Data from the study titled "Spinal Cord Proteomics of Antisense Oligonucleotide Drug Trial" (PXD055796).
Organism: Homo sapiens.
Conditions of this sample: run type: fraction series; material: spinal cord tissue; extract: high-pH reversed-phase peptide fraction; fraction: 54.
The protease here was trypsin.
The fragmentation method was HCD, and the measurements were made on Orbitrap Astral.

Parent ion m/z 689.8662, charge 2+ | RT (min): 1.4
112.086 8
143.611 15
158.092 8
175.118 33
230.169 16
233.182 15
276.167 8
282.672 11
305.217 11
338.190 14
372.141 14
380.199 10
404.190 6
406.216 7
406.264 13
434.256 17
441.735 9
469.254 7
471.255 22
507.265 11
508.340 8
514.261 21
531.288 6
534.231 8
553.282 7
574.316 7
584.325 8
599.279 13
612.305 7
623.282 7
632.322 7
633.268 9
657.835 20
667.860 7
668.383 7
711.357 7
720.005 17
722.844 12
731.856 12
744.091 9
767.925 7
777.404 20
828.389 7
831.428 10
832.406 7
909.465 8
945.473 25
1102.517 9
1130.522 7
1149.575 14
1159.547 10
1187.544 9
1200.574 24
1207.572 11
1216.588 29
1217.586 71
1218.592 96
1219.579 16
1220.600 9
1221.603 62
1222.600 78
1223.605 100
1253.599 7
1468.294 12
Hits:
- [+304.2071]-EGGQTAPASTR (0.99)
Modified residues: a TMTpro tag on the N-terminus
Chemical formula: C50[13C]7H96N16[15N]2O21
Monoisotopic mass: 1377.7173 Da
Precursor error: +0.4 ppm
Intensity explained: 15%
Backbone bonds with an ion: 6 of 10
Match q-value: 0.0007
Measured neutral mass: 1377.718 Da
Peaks accounted for:
112.086 8 imm R-NH3
143.611 15 ?
158.092 8 y1-NH3
175.118 33 y1
230.169 16 ?
233.182 15 ?
276.167 8 y2
282.672 11 ?
305.217 11 ?
338.190 14 ?
372.141 14 ?
380.199 10 ?
404.190 6 ?
406.216 7 ?
406.264 13 a1
434.256 17 b1
441.735 9 ?
469.254 7 ?
471.255 22 ?
507.265 11 ?
508.340 8 ?
514.261 21 y5-NH3
531.288 6 y5
534.231 8 ?
553.282 7 ?
574.316 7 ?
584.325 8 ?
599.279 13 ?
612.305 7 ?
623.282 7 ?
632.322 7 ?
633.268 9 ?
657.835 20 ?
667.860 7 ?
668.383 7 ?
711.357 7 ?
720.005 17 ?
722.844 12 ?
731.856 12 ?
744.091 9 ?
767.925 7 ?
777.404 20 b5
828.389 7 ?
831.428 10 y8
832.406 7 ?
909.465 8 ?
945.473 25 y10
1102.517 9 ?
1130.522 7 ?
1149.575 14 ?
1159.547 10 ?
1187.544 9 ?
1200.574 24 ?
1207.572 11 ?
1216.588 29 ?
1217.586 71 ?
1218.592 96 ?
1219.579 16 ?
1220.600 9 ?
1221.603 62 ?
1222.600 78 ?
1223.605 100 ?
1253.599 7 ?
1468.294 12 ?